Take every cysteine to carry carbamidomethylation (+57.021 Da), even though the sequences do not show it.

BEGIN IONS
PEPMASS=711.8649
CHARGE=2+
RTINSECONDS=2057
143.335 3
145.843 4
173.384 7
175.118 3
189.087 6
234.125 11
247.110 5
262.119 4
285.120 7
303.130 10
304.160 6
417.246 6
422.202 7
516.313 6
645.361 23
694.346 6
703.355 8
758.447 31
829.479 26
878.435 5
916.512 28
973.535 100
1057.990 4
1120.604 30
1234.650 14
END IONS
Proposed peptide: STNFGSAIEVIER, confident
Modifications: none
Calculated monoisotopic mass: 1421.7151 Da
Mass error: +0.1 ppm
Bond coverage: 11 of 12
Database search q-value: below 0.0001
Protein match: 1-(5-phosphoribosyl)-5-[(5-phosphoribosylamino)methylideneamino] imidazole-4-carboxamide isomerase (priA2, A0A0D8FS38)
Position in protein: 25-37
Organism: Ferrimicrobium acidiphilum
Neutral mass: 1421.715 Da
Order taken from the database: S1-T2
Fragment annotation: y(1) at 175.118, y(2) at 304.160, y(3) at 417.246, y(4) at 516.313, y(5) at 645.361, y(6) at 758.447, y(7) at 829.479, y(8) at 916.512, y(9) at 973.535, y(10) at 1120.604, y(11) at 1234.650, b(2) at 189.087, b(3) at 303.130, b(3)-H2O at 285.120, precursor-NH3^2+ at 703.355, int NF-CO at 234.125, int NF at 262.119

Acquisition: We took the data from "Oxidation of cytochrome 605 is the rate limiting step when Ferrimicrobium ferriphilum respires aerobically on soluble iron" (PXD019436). The material is from Ferrimicrobium acidiphilum DSM 19497. The sample: strain: DSM 19497; material: cells. Proteolytic enzyme: trypsin. For these measurements the instrument was Orbitrap Fusion and fragmentation was done by HCD.